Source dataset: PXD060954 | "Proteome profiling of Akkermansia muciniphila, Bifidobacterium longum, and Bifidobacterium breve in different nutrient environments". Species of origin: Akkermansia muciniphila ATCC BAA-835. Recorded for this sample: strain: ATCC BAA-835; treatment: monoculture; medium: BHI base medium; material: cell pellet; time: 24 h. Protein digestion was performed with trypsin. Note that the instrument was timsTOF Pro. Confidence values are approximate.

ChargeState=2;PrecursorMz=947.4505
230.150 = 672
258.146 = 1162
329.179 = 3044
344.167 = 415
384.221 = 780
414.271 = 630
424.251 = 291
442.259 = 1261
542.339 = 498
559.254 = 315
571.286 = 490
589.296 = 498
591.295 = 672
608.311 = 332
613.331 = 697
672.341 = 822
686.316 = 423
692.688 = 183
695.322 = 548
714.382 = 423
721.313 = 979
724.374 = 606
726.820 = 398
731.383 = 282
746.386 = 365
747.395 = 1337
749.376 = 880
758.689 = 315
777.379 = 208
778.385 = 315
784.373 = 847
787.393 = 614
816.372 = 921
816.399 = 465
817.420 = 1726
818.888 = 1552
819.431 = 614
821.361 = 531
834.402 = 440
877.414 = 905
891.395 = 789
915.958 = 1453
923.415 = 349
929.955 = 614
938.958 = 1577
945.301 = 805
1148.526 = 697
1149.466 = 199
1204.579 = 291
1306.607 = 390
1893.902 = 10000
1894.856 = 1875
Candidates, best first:
#1 SGIAIM[Oxidation]TSGGDAAGM[Oxidation]NPAIK: 0.99
Chemical formula: C77H132N22O29S2
Calculated monoisotopic mass: 1892.8972 Da
Precursor mass error: -5.7 ppm
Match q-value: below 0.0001
Organism: Akkermansia muciniphila
Order taken from the database: S1-I3, G10-A12, G14-M15, N16-K20
Fragment assignments: 542.339 y5, 746.386 y7, 817.420 y8, 1204.579 y13, 726.820 y15(2+), 818.888 y17(2+), 258.146 b3, 329.179 b4, 442.259 b5, 589.296 b6, 777.379 b8, 834.402 b9, 1148.526 b13, 424.251 b5-H2O, 571.286 b6-H2O, 672.341 b7-H2O, 816.399 b9-H2O, 230.150 a3, 414.271 a5, 938.958 precursor-NH3(2+), 1893.902 precursor